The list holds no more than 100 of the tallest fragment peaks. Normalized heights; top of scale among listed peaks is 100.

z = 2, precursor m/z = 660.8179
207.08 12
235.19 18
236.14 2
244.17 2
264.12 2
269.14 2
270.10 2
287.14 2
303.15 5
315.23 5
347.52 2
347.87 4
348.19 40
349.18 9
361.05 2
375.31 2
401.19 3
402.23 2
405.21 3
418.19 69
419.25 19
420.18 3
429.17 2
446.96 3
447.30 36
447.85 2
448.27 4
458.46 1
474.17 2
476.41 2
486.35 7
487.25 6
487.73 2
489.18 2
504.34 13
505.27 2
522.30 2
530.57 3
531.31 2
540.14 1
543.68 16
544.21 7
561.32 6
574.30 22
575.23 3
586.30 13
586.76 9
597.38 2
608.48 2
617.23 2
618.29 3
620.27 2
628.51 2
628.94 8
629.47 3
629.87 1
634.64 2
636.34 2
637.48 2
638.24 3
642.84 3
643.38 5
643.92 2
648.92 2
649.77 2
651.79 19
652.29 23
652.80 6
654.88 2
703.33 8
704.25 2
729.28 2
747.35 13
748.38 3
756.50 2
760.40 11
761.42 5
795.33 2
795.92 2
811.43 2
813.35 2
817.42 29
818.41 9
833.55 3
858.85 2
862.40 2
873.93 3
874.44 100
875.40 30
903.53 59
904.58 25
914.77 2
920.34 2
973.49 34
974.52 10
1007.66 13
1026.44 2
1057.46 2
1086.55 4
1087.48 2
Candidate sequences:
1. SFLVGGGERPGNM (confidence 99%)
PTMs: none; Chemical formula: C56H89N17O18S; Intensity explained: 76%; Bond coverage: 9 of 12; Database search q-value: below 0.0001; Source protein: Altered inheritance of mitochondria protein 24, mitochondrial (AB1Y20_005680, A0AB34J4T9); Protein positions: 371-383; Protein's organism: Prymnesium parvum; Neutral mass: 1319.621 Da; Stretches of unproven order: S1-F2, P10-N12
Identified fragments: a2 at 207.08, b2 at 235.19, y3-H2O at 303.15, b3 at 348.19, y4-NH3 at 401.19, y4 at 418.19, y4 13C at 419.25, b4 at 447.30, b5-H2O at 486.35, b5 at 504.34, b5 13C at 505.27, y11²⁺ at 543.68, b6 at 561.32, y5 at 574.30, y5 13C at 575.23, b12²⁺ at 586.30, b7 at 618.29, precursor-H2O²⁺ at 651.79, y6 at 703.33, y6 13C at 704.25, b8 at 747.35, b8 13C at 748.38, y7 at 760.40, y7 13C at 761.42, y8 at 817.42, y8 13C at 818.41, y9 at 874.44, y9 13C at 875.40, b9 at 903.53, b9 13C at 904.58, y10 at 973.49, y10 13C at 974.52, y11 at 1086.55, y11 13C at 1087.48

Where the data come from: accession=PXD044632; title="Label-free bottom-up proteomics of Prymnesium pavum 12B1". Origin (species): Prymnesium parvum. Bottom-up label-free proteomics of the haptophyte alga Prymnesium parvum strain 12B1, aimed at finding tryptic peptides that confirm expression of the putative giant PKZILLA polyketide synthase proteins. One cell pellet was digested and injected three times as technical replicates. Lyophilized cells lysed in urea/SDS buffer, sonicated, reduced (DTT), alkylated (IAA), trypsin digested; nanoLC C18 (150 mm) 183-min gradient, Orbitrap Fusion positive mode, data-dependent HCD with ion-trap MS2. Sample conditions: strain: 12B1; material: lyophilized cell pellet; extract: tryptic peptides (urea/SDS lysate). Digestion of the proteins employed trypsin. The peptide ions were fragmented by CID; the mass spectrometer was Orbitrap Fusion. Low-resolution MS/MS; allow 0.5 m/z on fragment masses.